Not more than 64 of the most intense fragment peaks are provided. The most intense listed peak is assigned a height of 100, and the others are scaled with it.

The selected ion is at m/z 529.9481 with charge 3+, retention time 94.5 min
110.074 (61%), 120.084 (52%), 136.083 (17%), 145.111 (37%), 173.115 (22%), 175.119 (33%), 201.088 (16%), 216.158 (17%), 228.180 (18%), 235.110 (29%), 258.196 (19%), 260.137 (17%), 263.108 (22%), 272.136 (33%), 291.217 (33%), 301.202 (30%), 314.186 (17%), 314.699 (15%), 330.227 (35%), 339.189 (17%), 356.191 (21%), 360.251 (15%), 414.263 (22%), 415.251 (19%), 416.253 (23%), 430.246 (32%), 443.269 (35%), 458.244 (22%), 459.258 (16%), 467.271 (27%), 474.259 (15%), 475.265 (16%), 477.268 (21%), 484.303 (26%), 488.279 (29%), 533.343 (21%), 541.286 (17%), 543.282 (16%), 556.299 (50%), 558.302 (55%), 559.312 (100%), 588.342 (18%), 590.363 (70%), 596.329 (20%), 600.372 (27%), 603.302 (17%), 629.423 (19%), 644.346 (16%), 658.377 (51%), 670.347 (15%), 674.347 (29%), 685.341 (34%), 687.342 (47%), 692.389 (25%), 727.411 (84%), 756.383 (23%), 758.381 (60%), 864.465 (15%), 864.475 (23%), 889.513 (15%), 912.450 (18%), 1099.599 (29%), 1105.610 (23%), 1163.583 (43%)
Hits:
1) [iTRAQ4plex]-LGQDEAATVAEALR: 99%
Modified residues: an iTRAQ 4-plex tag on the N-terminus | Mass error: -10.1 ppm | Share of listed intensity explained: 24% | Backbone bonds with an ion: 9 of 13 | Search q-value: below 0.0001 | Protein match: Transaldolase (tal, A0A2W1K779) | Protein positions: 112-125 | Order not fixed by the main ion series: G2-Q3, A7-T8, E11-L13
What each peak is:
110.074 (61%) (?), 120.084 (52%) (?), 136.083 (17%) (?), 145.111 (37%) (?), 173.115 (22%) (?), 175.119 (33%) (y1), 201.088 (16%) (?), 216.158 (17%) (?), 228.180 (18%) (?), 235.110 (29%) (?), 258.196 (19%) (b1), 260.137 (17%) (?), 263.108 (22%) (?), 272.136 (33%) (?), 291.217 (33%) (?), 301.202 (30%) (?), 314.186 (17%) (?), 314.699 (15%) (?), 330.227 (35%) (?), 339.189 (17%) (?), 356.191 (21%) (?), 360.251 (15%) (?), 414.263 (22%) (?), 415.251 (19%) (?), 416.253 (23%) (?), 430.246 (32%) (?), 443.269 (35%) (b3), 458.244 (22%) (?), 459.258 (16%) (?), 467.271 (27%) (?), 474.259 (15%) (?), 475.265 (16%) (?), 477.268 (21%) (?), 484.303 (26%) (?), 488.279 (29%) (y4), 533.343 (21%) (?), 541.286 (17%) (?), 543.282 (16%) (?), 556.299 (50%) (?), 558.302 (55%) (b4), 559.312 (100%) (y5), 588.342 (18%) (?), 590.363 (70%) (?), 596.329 (20%) (?), 600.372 (27%) (?), 603.302 (17%) (?), 629.423 (19%) (?), 644.346 (16%) (?), 658.377 (51%) (y6), 670.347 (15%) (?), 674.347 (29%) (?), 685.341 (34%) (?), 687.342 (47%) (b5), 692.389 (25%) (?), 727.411 (84%) (?), 756.383 (23%) (?), 758.381 (60%) (b6), 864.465 (15%) (?), 864.475 (23%) (?), 889.513 (15%) (?), 912.450 (18%) (b8-H2O), 1099.599 (29%) (?), 1105.610 (23%) (?), 1163.583 (43%) (?)

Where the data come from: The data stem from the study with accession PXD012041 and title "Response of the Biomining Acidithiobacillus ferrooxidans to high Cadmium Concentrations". Sample: Acidithiobacillus ferrooxidans ATCC 53993. Recorded for this sample: strain: ATCC 53993; material: cells; itraq mix: control (114), adapted to 100 mM CdSO4 (115), 60 min shock in 75 mM CdSO4 (116). Protease used: trypsin. Data acquired on TripleTOF 5600.